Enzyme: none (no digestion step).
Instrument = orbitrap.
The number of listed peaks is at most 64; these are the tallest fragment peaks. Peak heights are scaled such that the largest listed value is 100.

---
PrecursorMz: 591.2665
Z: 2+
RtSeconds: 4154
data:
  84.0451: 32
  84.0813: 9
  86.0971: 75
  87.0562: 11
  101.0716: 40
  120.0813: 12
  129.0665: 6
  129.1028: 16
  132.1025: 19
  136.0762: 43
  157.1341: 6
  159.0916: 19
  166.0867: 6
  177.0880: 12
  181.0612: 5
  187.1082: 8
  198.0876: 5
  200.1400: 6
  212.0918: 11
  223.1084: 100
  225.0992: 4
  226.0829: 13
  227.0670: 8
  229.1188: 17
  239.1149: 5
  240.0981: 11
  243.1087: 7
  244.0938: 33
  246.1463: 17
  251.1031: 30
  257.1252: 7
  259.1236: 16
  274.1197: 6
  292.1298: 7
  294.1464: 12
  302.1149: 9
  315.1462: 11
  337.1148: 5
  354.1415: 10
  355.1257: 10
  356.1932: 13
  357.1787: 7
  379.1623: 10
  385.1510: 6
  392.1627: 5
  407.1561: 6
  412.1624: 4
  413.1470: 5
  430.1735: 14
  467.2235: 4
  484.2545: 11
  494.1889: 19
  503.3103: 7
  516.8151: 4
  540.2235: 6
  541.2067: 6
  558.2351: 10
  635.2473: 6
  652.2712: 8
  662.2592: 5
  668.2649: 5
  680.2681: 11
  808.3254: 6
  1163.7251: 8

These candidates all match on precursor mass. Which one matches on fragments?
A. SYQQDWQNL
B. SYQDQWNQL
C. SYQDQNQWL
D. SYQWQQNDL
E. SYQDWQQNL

Option E.

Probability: 99%
What each peak is: [(84.05, "immonium Q-NH3"), (86.10, "immonium L/I"), (87.06, "immonium N"), (101.07, "immonium Q"), (132.10, "y1"), (136.08, "immonium Y"), (159.09, "immonium W"), (223.11, "a2"), (229.12, "y2-NH3"), (243.11, "int(QN)"), (244.09, "int(QD)"), (246.15, "y2"), (251.10, "b2"), (257.13, "int(QQ)"), (274.12, "int(DW-CO)"), (292.13, "int(YQ)"), (302.11, "int(DW)"), (315.15, "int(WQ)"), (356.19, "y3-H2O"), (357.18, "y3-NH3"), (379.16, "b3"), (407.16, "int(YQD)"), (430.17, "int(QDW)"), (484.25, "y4-H2O"), (494.19, "b4"), (558.24, "int(QDWQ)"), (652.27, "a5"), (662.26, "b5-H2O"), (680.27, "b5"), (808.33, "b6")]